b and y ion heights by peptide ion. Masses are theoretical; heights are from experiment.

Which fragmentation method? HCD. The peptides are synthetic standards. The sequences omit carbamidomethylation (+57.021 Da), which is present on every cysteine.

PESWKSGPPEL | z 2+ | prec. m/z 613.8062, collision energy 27
132.102 Th / 25 y1; 227.103 Th / 57 b2; 314.135 Th / 20 b3; 358.197 Th / 18 y3; 435.211 Th / 8 b8^2; 455.250 Th / 35 y4; 512.271 Th / 11 y5; 548.259 Th / 45 b10^2
727.398 Th / 11 y7; 772.362 Th / 26 b7; 869.415 Th / 13 b8; 913.478 Th / 17 y8; 1000.510 Th / 100 y9; 1095.510 Th / 10 b10; 1129.552 Th / 28 y10

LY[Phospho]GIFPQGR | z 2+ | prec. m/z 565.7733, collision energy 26
175.119 Th / 2 y1; 232.140 Th / 6 y2; 357.121 Th / 43 b2; 360.199 Th / 4 y3; 414.142 Th / 34 b3; 457.252 Th / 100 y4; 509.231 Th / 1 y8^2; 527.227 Th / 46 b4
604.320 Th / 77 y5; 674.295 Th / 20 b5; 717.404 Th / 7 y6; 771.348 Th / 1 b6; 774.426 Th / 65 y7; 899.406 Th / 2 b7; 1017.455 Th / 21 y8

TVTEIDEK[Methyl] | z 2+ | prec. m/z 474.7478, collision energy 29
161.128 Th / 4 y1; 201.123 Th / 23 b2; 290.171 Th / 28 y2; 302.171 Th / 2 b3; 374.690 Th / 1 y6^2; 405.198 Th / 5 y3; 518.282 Th / 12 y4; 647.325 Th / 9 y5
748.372 Th / 100 y6; 847.441 Th / 2 y7

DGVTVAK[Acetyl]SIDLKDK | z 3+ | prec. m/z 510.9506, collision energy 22
173.056 Th / 3 b2; 272.124 Th / 9 b3; 373.172 Th / 2 b4; 494.787 Th / 3 y8^2; 530.306 Th / 18 y9^2; 579.840 Th / 19 y10^2; 630.364 Th / 100 y11^2; 679.898 Th / 10 y12^2
708.409 Th / 3 y13^2; 818.462 Th / 2 y7; 1059.604 Th / 1 y9

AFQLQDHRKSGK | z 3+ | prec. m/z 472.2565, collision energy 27
147.113 Th / 5 y1; 219.113 Th / 24 b2; 347.171 Th / 10 b3; 356.714 Th / 31 y6^2; 414.228 Th / 13 y7^2; 478.257 Th / 15 y8^2; 534.799 Th / 69 y9^2; 575.362 Th / 3 y5
598.828 Th / 100 y10^2; 672.363 Th / 16 y11^2; 712.421 Th / 15 y6; 827.448 Th / 5 y7

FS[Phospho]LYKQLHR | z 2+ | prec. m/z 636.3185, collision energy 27
175.119 Th / 82 y1; 312.178 Th / 51 y2; 315.074 Th / 4 b2; 341.211 Th / 11 y5^2; 422.743 Th / 23 y6^2; 425.262 Th / 48 y3; 428.158 Th / 7 b3; 479.285 Th / 56 y7^2
553.320 Th / 100 y4; 562.784 Th / 12 y8^2; 681.415 Th / 89 y5; 844.479 Th / 82 y6

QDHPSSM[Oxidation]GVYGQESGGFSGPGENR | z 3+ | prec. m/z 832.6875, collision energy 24
175.119 Th / 7 y1; 238.117 Th / 4 y4^2; 244.093 Th / 1 b2; 286.643 Th / 5 y5^2; 289.162 Th / 22 y2; 315.154 Th / 2 y6^2; 358.670 Th / 3 y7^2; 381.152 Th / 8 b3
418.204 Th / 5 y3; 428.666 Th / 9 b8^2; 432.204 Th / 7 y8^2; 460.715 Th / 2 y9^2; 475.226 Th / 4 y4; 478.204 Th / 27 b4; 489.225 Th / 6 y10^2; 532.741 Th / 10 y11^2
559.732 Th / 16 b10^2; 565.237 Th / 6 b5; 572.279 Th / 46 y5; 588.243 Th / 12 b11^2; 597.263 Th / 15 y12^2; 629.300 Th / 87 y6; 652.269 Th / 27 b6; 661.292 Th / 8 y13^2
689.803 Th / 16 y14^2; 716.332 Th / 100 y7; 716.794 Th / 51 b13^2; 760.310 Th / 19 b14^2; 771.334 Th / 29 y15^2; 788.820 Th / 9 b15^2; 799.304 Th / 9 b7; 817.331 Th / 19 b16^2
820.869 Th / 1 y16^2; 849.379 Th / 2 y17^2; 856.325 Th / 12 b8; 863.401 Th / 29 y8; 890.865 Th / 19 b17^2; 920.422 Th / 41 y9; 934.381 Th / 16 b18^2; 955.394 Th / 68 b9
962.892 Th / 8 b19^2; 966.413 Th / 1 y19^2; 977.444 Th / 71 y10; 1058.455 Th / 4 y21^2; 1064.476 Th / 86 y11; 1104.450 Th / 3 b22^2; 1118.457 Th / 27 b10; 1161.472 Th / 2 b23^2
1175.479 Th / 17 b11; 1193.518 Th / 37 y12; 1303.537 Th / 10 b12; 1321.577 Th / 6 y13; 1378.598 Th / 13 y14; 1432.580 Th / 6 b13; 1519.612 Th / 2 b14; 1541.661 Th / 8 y15
1780.723 Th / 1 b17